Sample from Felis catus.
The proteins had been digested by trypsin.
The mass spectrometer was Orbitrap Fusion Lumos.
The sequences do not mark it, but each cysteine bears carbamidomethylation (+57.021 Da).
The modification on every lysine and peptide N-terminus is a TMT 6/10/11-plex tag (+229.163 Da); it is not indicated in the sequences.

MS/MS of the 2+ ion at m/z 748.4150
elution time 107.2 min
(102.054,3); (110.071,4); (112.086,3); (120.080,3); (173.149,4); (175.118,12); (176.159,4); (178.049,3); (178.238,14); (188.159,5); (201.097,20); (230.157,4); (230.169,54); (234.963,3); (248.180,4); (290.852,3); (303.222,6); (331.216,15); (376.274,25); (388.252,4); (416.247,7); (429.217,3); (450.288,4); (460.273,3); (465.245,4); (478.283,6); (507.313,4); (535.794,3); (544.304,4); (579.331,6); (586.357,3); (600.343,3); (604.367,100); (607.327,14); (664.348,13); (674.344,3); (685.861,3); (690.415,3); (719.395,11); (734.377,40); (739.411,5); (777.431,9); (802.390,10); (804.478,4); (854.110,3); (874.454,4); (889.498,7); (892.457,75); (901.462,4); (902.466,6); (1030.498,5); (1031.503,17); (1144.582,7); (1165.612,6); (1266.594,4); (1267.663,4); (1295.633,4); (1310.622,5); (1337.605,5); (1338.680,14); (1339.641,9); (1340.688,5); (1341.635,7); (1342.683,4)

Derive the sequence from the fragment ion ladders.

The precursor ion (m/z 748.4150, charge 2+) has a neutral mass of 1494.815 Da.

From a start of water plus a proton (19.018), the y ions read from the C-terminal end:
y1 376.274: +357.256 = K(+229.16)
y2 507.313: +131.039 = M
y3 604.367: +97.054 = P
y4 719.395: +115.028 = D
y6 889.498: +170.103 = a gap, perhaps A + V, or G + L/I
y8 1165.612: +276.114 = a gap, perhaps E + F
What remains between the final y ion and the whole peptide (MH+)? 330.21 = T with the terminal +229.16

Here is the b series, read from the N-terminus and starting from a proton (1.007):
b1 331.216: +330.209 = T with the terminal +229.16
b2 478.283: +147.067 = F
b3 607.327: +129.044 = E
b4 664.348: +57.021 = G
b5 777.431: +113.083 = L/I
b6 892.457: +115.026 = D
From the final b ion to the full peptide (MH+, water subtracted): 585.36 = a gap, left open

Peptide: TFEGIDPMK | calculated mass: 1494.816 Da. Telling L from I takes more than these masses.

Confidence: confident, 99%
Peak labels:
604.367 → y3
892.457 → b6
230.169 → cleaved tag
376.274 → y1
331.216 → b1
607.327 → b3
664.348 → b4
719.395 → y4
777.431 → b5
889.498 → y6
579.331 → a3
303.222 → a1
1165.612 → y8
478.283 → b2
739.411 → precursor-H2O(2+)
507.313 → y2
450.288 → a2
874.454 → b6-H2O
586.357 → y3-H2O
460.273 → b2-H2O
102.054 → immonium E
120.080 → immonium F